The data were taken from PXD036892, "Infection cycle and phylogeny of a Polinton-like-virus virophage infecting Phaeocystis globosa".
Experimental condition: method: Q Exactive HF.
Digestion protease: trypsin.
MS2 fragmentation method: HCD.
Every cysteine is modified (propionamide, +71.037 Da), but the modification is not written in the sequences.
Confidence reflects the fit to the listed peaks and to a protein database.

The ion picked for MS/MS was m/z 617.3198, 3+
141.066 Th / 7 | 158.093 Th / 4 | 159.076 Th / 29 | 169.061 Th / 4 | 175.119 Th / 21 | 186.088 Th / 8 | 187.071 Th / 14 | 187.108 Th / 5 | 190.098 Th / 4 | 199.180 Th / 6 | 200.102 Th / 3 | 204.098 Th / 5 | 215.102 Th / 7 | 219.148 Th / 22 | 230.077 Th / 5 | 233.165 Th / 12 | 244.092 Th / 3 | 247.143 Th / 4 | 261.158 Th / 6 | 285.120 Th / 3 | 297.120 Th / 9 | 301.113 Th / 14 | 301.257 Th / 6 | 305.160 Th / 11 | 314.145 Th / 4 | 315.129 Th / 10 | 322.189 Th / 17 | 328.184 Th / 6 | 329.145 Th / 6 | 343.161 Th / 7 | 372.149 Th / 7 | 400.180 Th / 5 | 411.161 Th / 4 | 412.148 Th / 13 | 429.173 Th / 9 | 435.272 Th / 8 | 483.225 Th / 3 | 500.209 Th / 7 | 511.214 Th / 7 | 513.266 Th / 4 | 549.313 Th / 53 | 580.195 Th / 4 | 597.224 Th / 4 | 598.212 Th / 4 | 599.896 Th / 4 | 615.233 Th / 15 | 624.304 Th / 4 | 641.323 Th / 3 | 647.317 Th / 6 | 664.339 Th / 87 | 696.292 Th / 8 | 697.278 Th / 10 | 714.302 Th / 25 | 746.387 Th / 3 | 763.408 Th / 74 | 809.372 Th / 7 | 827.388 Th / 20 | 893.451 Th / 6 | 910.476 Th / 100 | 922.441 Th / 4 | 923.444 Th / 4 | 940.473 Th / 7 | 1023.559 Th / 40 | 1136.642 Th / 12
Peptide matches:
1) DAQGQDVLLFVDNIFR (prob. 0.99)
Mods: none
Monoisotopic mass: 1848.9370 Da
Mass error: +0.3 ppm
Matched intensity: 90%
Bonds covered: 14 of 15
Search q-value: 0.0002
From protein: ATP synthase subunit beta (PANT1444_LOCUS20575, A0A7S0I4T9)
Location: 262-277
Observed mass: 1848.938 Da
Fragment matches:
* 910.476 = y7
* 664.339 = y5
* 763.408 = y6
* 549.313 = y4
* 1023.559 = y8
* 159.076 = a2
* 714.302 = b7
* 219.148 = int(FV-CO)
* 175.119 = y1
* 827.388 = b8
* 322.189 = y2
* 615.233 = b6
* 187.071 = b2
* 301.113 = int(GQD)
* 1136.642 = y9
* 233.165 = int(LF-CO)
* 305.160 = y2-NH3
* 697.278 = b7-NH3
* 315.129 = b3
* 429.173 = int(QGQD)
* 297.120 = b3-H2O
* 696.292 = b7-H2O
* 186.088 = int(QG)
* 435.272 = y3
* 215.102 = int(DV)
* 343.161 = int(QDV)
* 500.209 = b5
* 940.473 = b9
* 809.372 = b8-H2O
* 372.149 = b4
* 647.317 = y5-NH3
* 329.145 = int(VDN)
* 261.158 = int(LF)
* 893.451 = y7-NH3
* 328.184 = int(DVL)
* 230.077 = int(DN)
* 187.108 = int(DV-CO)
* 400.180 = int(GQDV)
* 597.224 = b6-H2O
* 923.444 = b9-NH3
* 314.145 = int(QGQ)
* 158.093 = y1-NH3
* 169.061 = b2-H2O
* 598.212 = b6-NH3
* 247.143 = int(FV)
* 746.387 = y6-NH3
* 200.102 = int(AQ)
* 244.092 = int(QD)